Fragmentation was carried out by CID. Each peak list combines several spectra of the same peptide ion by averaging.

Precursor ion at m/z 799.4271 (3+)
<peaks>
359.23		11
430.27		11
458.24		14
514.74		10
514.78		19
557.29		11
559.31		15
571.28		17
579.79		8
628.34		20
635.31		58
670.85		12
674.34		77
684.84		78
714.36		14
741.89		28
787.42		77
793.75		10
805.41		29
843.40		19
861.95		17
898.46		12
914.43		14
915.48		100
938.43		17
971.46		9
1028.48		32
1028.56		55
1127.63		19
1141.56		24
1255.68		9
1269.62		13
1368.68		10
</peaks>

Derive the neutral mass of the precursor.
By the relation M = (m/z − 1.00728) × 3, M is 2395.259 Da.

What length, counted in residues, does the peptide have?
The peptide has 22 residues.

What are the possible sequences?
KEVEDLEAGGIQVIQIDEAALR [99%]

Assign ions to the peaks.
y3 +ALR (359.23) | y4 +A (430.27) | y5 +E (559.31) | y6 +D (674.34) | y7 +I (787.42) | y8 +Q (915.48) | y8++ (458.24) | y9 +I (1028.56) | y9++ (514.78) | y10 +V (1127.63) | y11 +Q (1255.68) | y11++ (628.34) | b6 (714.36) | b7 +E (843.40) | b8 +A (914.43) | b9 +G (971.46) | b10 +G (1028.48) | b10++ (514.74) | b11 +I (1141.56) | b11++ (571.28) | b12 +Q (1269.62) | b12++ (635.31) | b13 +V (1368.68) | b13++ (684.84) | b15++ +IQ (805.41) | b16++ +I (861.95) | y8-NH3 (898.46) | p-NH3+++ (793.75)

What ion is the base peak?
That peak, m/z 915.48, is y8: the last 8 residues (QIDEAALR), charge 1+.

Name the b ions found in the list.
b6, b7, b8, b9, b10, b11, b12, b13, b15 and b16.

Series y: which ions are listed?
y3, y4, y5, y6, y7, y8, y9, y10 and y11.